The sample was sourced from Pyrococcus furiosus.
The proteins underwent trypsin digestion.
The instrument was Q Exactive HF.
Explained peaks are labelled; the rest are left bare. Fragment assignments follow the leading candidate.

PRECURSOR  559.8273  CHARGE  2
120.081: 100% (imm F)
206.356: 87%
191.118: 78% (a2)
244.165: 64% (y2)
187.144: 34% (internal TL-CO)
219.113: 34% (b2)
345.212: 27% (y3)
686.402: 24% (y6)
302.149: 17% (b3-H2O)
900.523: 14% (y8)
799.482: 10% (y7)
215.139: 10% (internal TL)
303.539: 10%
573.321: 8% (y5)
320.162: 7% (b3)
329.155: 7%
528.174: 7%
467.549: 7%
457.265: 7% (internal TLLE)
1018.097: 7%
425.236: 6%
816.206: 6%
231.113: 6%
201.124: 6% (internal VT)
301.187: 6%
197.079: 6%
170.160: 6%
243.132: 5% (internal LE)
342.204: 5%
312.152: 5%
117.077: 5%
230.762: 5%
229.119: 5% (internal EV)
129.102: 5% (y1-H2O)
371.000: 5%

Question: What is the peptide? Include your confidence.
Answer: AFTLLEVTPK (prob. 0.99)

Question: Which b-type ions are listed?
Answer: b2 and b3.

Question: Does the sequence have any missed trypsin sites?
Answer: None present.

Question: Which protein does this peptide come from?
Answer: DUF655 domain-containing protein (PFDSM3638_09365, A0A5C0XXH2), residues 56 to 65.

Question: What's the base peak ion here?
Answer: You are looking at imm F at m/z 120.081, which corresponds to the immonium ion of phenylalanine.